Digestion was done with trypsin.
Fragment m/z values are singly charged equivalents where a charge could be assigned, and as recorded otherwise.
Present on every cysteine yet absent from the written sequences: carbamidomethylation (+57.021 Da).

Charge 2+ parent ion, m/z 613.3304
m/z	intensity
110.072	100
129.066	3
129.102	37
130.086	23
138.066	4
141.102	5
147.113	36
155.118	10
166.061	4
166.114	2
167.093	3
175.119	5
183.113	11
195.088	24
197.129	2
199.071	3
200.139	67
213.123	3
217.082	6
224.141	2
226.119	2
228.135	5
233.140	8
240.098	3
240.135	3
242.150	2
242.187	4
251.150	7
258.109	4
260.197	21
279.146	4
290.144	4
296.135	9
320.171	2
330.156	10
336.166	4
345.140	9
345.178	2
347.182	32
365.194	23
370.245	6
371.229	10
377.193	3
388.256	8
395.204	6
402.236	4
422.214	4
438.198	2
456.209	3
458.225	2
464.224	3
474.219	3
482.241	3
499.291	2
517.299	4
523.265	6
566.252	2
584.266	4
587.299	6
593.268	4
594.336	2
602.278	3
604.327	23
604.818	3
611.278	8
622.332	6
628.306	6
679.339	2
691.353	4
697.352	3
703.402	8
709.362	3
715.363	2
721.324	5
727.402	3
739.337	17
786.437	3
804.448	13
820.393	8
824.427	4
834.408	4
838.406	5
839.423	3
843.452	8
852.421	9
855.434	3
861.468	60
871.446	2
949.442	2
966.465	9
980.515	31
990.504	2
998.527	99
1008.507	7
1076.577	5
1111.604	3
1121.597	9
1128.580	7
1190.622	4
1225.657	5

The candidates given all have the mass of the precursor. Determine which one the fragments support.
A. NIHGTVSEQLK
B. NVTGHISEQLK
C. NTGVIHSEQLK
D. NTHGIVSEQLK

Result: A, NIHGTVSEQLK.

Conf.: confident
Annotation: 147.113 y1, 260.197 y2, 388.256 y3, 517.299 y4, 604.327 y5, 703.402 y6, 804.448 y7, 861.468 y8, 998.527 y9, 1111.604 y10, 228.135 b2, 365.194 b3, 422.214 b4, 523.265 b5, 622.332 b6, 709.362 b7, 838.406 b8, 966.465 b9, 129.102 y1-H2O, 130.086 y1-NH3, 242.187 y2-H2O, 370.245 y3-H2O, 371.229 y3-NH3, 499.291 y4-H2O, 587.299 y5-NH3, 786.437 y7-H2O, 843.452 y8-H2O, 980.515 y9-H2O, 347.182 b3-H2O, 691.353 b7-H2O, 820.393 b8-H2O, 949.442 b9-NH3, 200.139 a2, 594.336 a6, 604.818 p-NH3^2, 1225.657 p, 167.093 internal-HG-CO, 195.088 internal-HG, 199.071 internal-SE-H2O, 217.082 internal-SE, 240.098 internal-EQ-H2O, 242.150 internal-QL, 251.150 internal-IH, 258.109 internal-EQ, 296.135 internal-HGT, 345.140 internal-SEQ, 345.178 internal-GTVS, 395.204 internal-HGTV, 458.225 internal-SEQL, 110.072 imm H